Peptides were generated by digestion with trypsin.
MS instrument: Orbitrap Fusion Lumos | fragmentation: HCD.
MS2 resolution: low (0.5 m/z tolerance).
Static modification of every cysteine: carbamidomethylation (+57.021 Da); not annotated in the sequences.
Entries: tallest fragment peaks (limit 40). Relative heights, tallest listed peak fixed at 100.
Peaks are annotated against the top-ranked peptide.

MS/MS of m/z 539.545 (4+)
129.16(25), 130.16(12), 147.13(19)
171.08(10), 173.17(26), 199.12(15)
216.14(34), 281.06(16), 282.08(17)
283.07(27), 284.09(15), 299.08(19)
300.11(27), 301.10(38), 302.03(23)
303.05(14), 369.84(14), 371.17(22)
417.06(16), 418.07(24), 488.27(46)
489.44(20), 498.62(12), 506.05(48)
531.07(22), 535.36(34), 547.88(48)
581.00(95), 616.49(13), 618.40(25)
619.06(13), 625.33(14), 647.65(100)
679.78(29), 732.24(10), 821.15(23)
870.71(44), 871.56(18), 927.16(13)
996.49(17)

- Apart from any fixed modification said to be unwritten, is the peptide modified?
  No, nothing to report.

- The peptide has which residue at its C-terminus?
  Lysine, symbol K.

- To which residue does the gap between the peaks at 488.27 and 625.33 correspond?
  Delta = 137.06; match: histidine (H) (residue mass 137.06).

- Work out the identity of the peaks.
  147.13 y1, 488.27 y4, 625.33 y5, 369.84 y6²⁺, 996.49 y8, 821.15 y13²⁺, 547.88 y13³⁺, 870.71 y14²⁺, 927.16 y15²⁺, 647.65 y16³⁺, 216.14 b2, 531.07 b9²⁺, 129.16 y1-H2O, 199.12 b2-NH3, 535.36 prec-H2O⁴⁺, 489.44 y4+i

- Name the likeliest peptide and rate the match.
  TNSLVFRELVEELHPLMK
Confidence: 99%

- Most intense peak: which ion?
  The peak at m/z 647.65 is the ion y16³⁺, which here means the last 16 residues (SLVFRELVEELHPLMK), charge 3+.